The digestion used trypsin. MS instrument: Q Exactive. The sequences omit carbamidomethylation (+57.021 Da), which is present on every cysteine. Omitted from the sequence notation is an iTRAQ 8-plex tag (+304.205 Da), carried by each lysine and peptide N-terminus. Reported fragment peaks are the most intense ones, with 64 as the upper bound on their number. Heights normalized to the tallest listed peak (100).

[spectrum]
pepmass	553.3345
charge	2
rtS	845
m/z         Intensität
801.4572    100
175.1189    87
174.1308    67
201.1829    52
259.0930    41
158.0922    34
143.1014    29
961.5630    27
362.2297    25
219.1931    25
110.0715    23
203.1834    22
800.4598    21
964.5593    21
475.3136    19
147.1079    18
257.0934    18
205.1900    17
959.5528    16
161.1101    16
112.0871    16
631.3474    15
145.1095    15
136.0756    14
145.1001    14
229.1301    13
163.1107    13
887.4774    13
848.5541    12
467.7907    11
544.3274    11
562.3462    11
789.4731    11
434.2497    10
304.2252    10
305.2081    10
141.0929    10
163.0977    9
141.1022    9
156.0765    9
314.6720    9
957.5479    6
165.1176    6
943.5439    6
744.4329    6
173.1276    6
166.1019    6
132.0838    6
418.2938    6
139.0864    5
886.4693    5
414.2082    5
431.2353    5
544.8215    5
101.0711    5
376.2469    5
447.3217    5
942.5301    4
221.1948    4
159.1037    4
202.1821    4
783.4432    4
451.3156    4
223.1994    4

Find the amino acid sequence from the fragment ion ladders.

Precursor record: m/z 553.3345 | charge 2+ | neutral mass 1104.654 Da.

y ions read from the C-terminal end; the starting point is water plus a proton (19.018):
y1 175.1189: +156.1011 = R
y(n) 431.2353: +256.1164 = maybe Q + Q
y(n) 544.3274: +113.0921 = L/I
y(n) 631.3474: +87.0200 = S
y(n) 744.4329: +113.0855 = L/I
From: last y ion; to: whole peptide (MH+); difference: 361.23 = G with the terminal +304.21

b-ion ladder, read starting at the N-terminus, from a single proton (1.007):
b1 362.2297: +361.2224 = G with the terminal +304.21
b2 475.3136: +113.0839 = L/I
b3 562.3462: +87.0326 = S
b5 789.4731: +227.1269 = a gap, perhaps A + R, or L/I + N, or Q + V
Gap from the last b ion to MH+ - H2O: 298.18 = an unresolved gap

Across the two ladders, b 789.4731 to the complement of y 431.2353: 114.04 = N
Across the two ladders, b 789.4731 to the complement of y 175.1189: 142.08 = maybe A + A

These singly charged ions give only part of the sequence: GLSLN[142.08 Da]R. L stands for leucine or isoleucine, which have the same mass.

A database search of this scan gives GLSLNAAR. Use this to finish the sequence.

142.08 = AA (calculated 142.074)
Peptide mass: 1104.656 Da (calculated).

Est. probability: 0.99
Fragment matches: 112.0871 -> immonium R-NH3 | 158.0922 -> y1-NH3 | 175.1189 -> y1 | 229.1301 -> y2-NH3 | 362.2297 -> b1 | 414.2082 -> y4-NH3 | 431.2353 -> y4 | 447.3217 -> a2 | 475.3136 -> b2 | 544.3274 -> y5 | 544.8215 -> parent-NH3 2+ | 562.3462 -> b3 | 631.3474 -> y6 | 744.4329 -> y7 | 789.4731 -> b5